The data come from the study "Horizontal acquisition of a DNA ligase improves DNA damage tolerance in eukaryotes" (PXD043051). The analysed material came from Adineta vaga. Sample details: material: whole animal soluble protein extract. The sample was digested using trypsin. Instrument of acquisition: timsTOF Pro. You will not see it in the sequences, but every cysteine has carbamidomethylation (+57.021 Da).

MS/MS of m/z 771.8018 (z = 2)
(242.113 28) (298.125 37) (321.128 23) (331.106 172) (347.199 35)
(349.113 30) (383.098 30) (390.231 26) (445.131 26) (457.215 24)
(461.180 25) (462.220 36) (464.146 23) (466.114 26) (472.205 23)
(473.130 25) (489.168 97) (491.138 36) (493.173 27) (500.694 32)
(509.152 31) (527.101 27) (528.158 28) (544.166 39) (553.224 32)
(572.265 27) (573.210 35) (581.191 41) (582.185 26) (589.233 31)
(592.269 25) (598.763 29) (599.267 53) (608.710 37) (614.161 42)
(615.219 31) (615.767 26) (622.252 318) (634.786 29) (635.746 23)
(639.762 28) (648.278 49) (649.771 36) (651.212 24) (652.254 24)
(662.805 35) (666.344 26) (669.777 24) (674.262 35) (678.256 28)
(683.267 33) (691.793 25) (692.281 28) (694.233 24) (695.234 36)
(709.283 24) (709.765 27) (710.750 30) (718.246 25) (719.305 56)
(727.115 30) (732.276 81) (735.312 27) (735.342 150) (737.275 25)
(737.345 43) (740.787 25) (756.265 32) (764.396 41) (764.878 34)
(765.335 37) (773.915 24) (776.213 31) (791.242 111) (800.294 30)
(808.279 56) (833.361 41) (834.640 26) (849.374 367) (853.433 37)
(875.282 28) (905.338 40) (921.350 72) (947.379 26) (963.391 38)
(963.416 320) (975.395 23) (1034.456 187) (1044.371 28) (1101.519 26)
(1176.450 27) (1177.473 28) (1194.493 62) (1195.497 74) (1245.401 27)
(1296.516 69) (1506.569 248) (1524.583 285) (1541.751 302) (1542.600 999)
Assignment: CSTCANNLCDAEK, high
Modified residues: only the fixed ones
Molecular formula: C57H95N19O25S3
Monoisotopic mass: 1541.5909 Da
Error: -1.2 ppm
Cleavages seen: 10 of 12
Precursor neutral mass: 1541.589 Da
Order taken from the database: A11-K13
Fragment ions: 321.128 -> a3, 331.106 -> b3-18, 347.199 -> y3, 349.113 -> b3, 462.220 -> y4, 491.138 -> b4-18, 509.152 -> b4, 589.233 -> y10-17^2, 622.252 -> y5, 639.762 -> y11-17^2, 648.278 -> y11^2, 683.267 -> y12-17^2, 691.793 -> y12^2, 694.233 -> b6, 735.342 -> y6, 791.242 -> b7-17, 808.279 -> b7, 849.374 -> y7, 921.350 -> b8, 963.416 -> y8, 1034.456 -> y9, 1177.473 -> y10-17, 1194.493 -> y10, 1195.497 -> y10 isotope, 1542.600 -> parent